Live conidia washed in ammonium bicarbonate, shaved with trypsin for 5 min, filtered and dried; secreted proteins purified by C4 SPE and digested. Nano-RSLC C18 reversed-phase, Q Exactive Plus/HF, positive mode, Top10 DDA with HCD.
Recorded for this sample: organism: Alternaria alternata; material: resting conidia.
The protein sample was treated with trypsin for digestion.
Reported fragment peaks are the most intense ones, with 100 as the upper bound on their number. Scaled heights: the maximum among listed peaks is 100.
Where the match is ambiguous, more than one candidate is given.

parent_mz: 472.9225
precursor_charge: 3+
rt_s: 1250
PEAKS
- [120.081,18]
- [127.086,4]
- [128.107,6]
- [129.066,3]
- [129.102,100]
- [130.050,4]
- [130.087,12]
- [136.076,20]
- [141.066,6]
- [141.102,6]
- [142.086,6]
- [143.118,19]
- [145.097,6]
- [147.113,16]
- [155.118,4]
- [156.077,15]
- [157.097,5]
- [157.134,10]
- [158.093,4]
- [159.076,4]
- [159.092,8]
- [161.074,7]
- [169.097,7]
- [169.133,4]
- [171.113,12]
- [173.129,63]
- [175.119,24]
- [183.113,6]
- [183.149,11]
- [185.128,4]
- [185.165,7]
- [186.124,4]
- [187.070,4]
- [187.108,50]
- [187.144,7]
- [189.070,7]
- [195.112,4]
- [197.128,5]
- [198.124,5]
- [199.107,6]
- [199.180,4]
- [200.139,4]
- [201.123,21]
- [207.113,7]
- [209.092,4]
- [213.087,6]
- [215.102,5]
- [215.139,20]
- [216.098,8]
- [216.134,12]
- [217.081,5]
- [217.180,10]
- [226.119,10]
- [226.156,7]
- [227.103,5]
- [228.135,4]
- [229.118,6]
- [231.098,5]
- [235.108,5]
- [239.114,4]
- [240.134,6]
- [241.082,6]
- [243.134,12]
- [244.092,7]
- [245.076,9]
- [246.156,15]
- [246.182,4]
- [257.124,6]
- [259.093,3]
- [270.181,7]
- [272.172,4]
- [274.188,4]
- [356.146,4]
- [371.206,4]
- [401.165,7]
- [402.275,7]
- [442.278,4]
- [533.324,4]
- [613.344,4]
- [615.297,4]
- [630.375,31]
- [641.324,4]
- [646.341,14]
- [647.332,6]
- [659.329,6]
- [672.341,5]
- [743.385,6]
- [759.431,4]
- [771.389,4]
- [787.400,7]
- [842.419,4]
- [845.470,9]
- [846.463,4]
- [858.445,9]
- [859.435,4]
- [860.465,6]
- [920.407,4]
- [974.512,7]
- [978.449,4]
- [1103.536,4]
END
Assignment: SIIEESQPKMVR
Posterior probability: 99%
Formula: C60H105N17O20S
Precursor error: +1.0 ppm
Explained intensity: 20%
Measured neutral mass: 1415.746 Da
Matched peaks: {"y1-17": 158.093, "a2": 173.129, "y1": 175.119, "b2-18": 183.113, "b2": 201.123, "y2": 274.188, "y6-17^2": 371.206, "y4": 533.324, "y5-17": 613.344, "y5": 630.375, "b6": 659.329, "y7": 845.470, "y8": 974.512}